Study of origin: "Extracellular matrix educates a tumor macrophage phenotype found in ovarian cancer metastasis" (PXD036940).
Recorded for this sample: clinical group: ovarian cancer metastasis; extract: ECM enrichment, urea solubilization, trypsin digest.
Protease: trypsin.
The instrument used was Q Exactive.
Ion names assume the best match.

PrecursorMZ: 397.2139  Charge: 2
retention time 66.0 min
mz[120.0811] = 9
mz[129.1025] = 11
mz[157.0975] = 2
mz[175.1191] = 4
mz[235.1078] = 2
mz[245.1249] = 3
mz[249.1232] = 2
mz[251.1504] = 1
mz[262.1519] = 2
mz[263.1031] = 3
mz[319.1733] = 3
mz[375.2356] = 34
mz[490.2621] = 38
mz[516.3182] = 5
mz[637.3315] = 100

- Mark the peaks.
  y1 at 175.12, y2 at 262.15, y3 at 375.24, y4 at 490.26, y5 at 637.33, y5 2+ at 319.17, b2 at 157.10, y2-NH3 at 245.12, a2 at 129.10, FD-CO internal at 235.11, FD internal at 263.10, imm. F at 120.08

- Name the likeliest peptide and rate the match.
  GVFDLSR
ID confidence: confident

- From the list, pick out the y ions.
  y1, y2, y3, y4 and y5.

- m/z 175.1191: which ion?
  The ion observed at m/z 175.1191 is y1. It represents the last residue (R), charge 1+.

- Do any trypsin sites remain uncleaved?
  No site was missed.